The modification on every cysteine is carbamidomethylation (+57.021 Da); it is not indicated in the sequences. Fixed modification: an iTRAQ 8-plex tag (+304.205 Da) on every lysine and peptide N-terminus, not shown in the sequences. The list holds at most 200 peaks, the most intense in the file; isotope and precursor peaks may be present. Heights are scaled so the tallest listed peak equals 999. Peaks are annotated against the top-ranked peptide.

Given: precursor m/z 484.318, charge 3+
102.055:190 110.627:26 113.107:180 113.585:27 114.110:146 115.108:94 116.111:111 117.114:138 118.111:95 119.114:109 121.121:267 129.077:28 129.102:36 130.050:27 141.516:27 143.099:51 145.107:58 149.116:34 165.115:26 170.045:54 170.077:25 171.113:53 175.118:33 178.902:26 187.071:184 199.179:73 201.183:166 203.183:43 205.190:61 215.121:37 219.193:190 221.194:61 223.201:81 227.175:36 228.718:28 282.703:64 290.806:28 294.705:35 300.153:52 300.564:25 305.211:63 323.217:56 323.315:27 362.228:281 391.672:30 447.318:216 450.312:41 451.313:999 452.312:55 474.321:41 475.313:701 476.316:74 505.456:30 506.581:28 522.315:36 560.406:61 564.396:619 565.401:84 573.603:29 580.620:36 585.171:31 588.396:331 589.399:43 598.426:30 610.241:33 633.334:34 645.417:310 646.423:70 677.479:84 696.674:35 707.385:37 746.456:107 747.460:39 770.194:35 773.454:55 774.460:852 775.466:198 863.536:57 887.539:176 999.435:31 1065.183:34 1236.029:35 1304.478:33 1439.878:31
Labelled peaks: 451.313 = y1 +K, 564.396 = y2 +I, 282.703 = y2 2+, 677.479 = y3 +I, 863.536 = y5 +GE, 362.228 = b1 +G, 475.313 = b2 +L, 588.396 = b3 +I, 645.417 = b4 +G, 774.460 = b5 +E, 887.539 = b6 +I, 447.318 = a2, 560.406 = a3, 187.071 = int(GE), 199.179 = int(LI-CO), 227.175 = int(LI), 300.153 = int(IGE), 102.055 = immonium E, 305.211 = whole tag, 113.107 = reporter, 114.110 = reporter, 115.108 = reporter, 116.111 = reporter, 117.114 = reporter, 118.111 = reporter, 119.114 = reporter, 121.121 = reporter, 452.312 = y1 isotope, 476.316 = b2 isotope, 565.401 = y2 isotope, 589.399 = b3 isotope, 646.423 = b4 isotope, 775.466 = b5 isotope
First choice: GLIGEIIK - 99%
Explained intensity: 76%; Bond coverage: 7 of 7; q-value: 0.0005; Species: Phaeodactylum tricornutum; Precursor neutral mass: 1449.932 Da; Order not shown by the fragments: none

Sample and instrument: Source species: Phaeodactylum tricornutum. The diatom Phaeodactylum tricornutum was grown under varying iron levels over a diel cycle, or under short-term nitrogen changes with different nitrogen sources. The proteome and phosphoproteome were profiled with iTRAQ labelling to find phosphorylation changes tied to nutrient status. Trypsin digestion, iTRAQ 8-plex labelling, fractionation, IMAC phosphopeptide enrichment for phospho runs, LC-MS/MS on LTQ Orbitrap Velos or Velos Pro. Sample conditions: material: cells. Proteolytic enzyme: trypsin. The instrument in this experiment was LTQ Orbitrap Velos.